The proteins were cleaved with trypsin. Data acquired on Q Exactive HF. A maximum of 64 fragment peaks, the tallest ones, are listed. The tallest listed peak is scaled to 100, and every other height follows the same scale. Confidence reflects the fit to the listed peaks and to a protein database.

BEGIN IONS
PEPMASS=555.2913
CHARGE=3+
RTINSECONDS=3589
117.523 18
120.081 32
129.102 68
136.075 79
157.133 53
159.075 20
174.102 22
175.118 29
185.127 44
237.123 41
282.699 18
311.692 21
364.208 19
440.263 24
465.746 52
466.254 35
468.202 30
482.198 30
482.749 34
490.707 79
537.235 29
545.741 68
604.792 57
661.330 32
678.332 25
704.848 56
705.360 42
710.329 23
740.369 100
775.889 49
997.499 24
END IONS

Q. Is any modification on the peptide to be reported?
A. None.

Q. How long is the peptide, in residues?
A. Peptide length = 15 residues.

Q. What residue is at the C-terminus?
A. That is arginine (R).

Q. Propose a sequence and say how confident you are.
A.
1. LAASLYDNGYRPPAR | 0.99

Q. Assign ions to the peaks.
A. [(136.075, "Y immonium"), (157.133, "a2"), (159.075, "int(AS)"), (175.118, "y1"), (185.127, "b2"), (440.263, "y4"), (465.746, "y8^2"), (604.792, "y10^2"), (661.330, "b12^2"), (704.848, "y12^2"), (740.369, "y13^2"), (775.889, "y14^2")]